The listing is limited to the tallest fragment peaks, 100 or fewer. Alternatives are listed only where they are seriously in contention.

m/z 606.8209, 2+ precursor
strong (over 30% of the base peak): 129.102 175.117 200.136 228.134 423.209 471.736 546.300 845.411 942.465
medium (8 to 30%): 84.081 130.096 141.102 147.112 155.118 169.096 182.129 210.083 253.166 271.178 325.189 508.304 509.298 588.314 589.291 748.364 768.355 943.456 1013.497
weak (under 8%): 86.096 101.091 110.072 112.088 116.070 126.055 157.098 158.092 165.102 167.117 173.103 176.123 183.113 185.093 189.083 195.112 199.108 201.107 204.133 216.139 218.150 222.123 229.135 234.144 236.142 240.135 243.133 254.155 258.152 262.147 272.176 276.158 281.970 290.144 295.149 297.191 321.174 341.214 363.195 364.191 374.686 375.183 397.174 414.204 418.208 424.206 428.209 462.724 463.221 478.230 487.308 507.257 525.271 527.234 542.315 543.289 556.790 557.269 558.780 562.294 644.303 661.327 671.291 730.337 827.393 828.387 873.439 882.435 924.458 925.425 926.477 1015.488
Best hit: AKAPPSDKQDR
Estimated probability: 99%
Modifications: none; Calculated monoisotopic mass: 1211.6258 Da; Precursor mass error: +1.2 ppm; Cleavages seen: 9 of 10; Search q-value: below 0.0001; Source protein: Heat shock 70 kDa protein 4L (Hspa4l, P48722); Protein's organism: Mus musculus; Observed mass: 1211.627 Da
Labelled peaks:
Imm-K-NH3 84.081
Imm-R-NH3 112.088
internal-AP-CO 141.102
internal-PS-CO 157.098
y1-NH3 158.092
internal-PP-CO 167.117
internal-AP 169.096
y1 175.117
b2-H2O 182.129
b2-NH3 183.113
internal-PS 185.093
internal-PP 195.112
b2 200.136
b3-H2O 253.166
b3-NH3 254.155
b3 271.178
y2 290.144
internal-KAP 297.191
y6 2+ 374.686
internal-PPSD 397.174
y7-H2O 2+ 414.204
y3 418.208
y7 2+ 423.209
y8-H2O 2+ 462.724
y8-NH3 2+ 463.221
y8 2+ 471.736
y9 2+ 507.257
internal-PPSDK 525.271
y4 546.300
y10-H2O 2+ 562.294
y5-NH3 644.303
y5 661.327
y6-H2O 730.337
y6 748.364
y7-H2O 827.393
y7-NH3 828.387
y7 845.411
y8-H2O 924.458
y8-NH3 925.425
y8 942.465
y9 1013.497

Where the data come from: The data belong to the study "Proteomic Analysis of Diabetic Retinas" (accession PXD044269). Source species: Mus musculus. Sample conditions: strain: C57BL/6J; material: retina; extract: global proteome (no glycan enrichment). Digested with trypsin. The mass spectrometer used for acquisition was LTQ Orbitrap Velos.